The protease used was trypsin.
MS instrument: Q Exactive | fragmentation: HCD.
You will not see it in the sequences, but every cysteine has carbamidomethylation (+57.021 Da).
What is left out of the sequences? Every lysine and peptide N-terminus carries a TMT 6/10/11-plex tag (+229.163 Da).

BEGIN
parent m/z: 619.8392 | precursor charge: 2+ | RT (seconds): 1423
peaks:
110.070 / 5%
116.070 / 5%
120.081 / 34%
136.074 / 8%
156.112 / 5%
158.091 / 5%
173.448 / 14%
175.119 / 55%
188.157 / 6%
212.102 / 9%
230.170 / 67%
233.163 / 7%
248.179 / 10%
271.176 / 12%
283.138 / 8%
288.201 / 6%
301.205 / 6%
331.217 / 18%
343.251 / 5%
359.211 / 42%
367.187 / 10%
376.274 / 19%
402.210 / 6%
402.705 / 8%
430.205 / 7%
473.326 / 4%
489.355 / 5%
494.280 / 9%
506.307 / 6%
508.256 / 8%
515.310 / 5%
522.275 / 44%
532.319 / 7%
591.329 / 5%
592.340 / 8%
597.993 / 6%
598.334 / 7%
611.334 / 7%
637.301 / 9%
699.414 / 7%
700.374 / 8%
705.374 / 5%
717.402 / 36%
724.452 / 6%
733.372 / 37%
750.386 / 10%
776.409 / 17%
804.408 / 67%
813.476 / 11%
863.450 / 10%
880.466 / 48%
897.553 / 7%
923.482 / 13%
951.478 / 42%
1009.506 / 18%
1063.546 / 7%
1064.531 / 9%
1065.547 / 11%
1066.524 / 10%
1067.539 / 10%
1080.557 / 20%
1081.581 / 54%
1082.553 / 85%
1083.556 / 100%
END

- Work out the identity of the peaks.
  m/z 175.119: y1+ +R
m/z 288.201: y2+ +I
m/z 506.307: y4+ +AF
m/z 717.402: y6+ +PN
m/z 880.466: y7+ +Y
m/z 359.211: b1+ +E
m/z 522.275: b2+ +Y
m/z 733.372: b4+ +PN
m/z 804.408: b5+ +A
m/z 951.478: b6+ +F
m/z 158.091: y1-NH3+
m/z 271.176: y2-NH3+
m/z 700.374: y6-NH3+
m/z 331.217: a1+
m/z 494.280: a2+
m/z 591.329: a3+
m/z 705.374: a4+
m/z 776.409: a5+
m/z 923.482: a6+
m/z 212.102: internal-PN
m/z 283.138: internal-PNA
m/z 430.205: internal-PNAF
m/z 120.081: F immonium
m/z 136.074: Y immonium
m/z 230.170: cleaved tag

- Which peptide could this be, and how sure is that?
  EYPNAFIR [firm]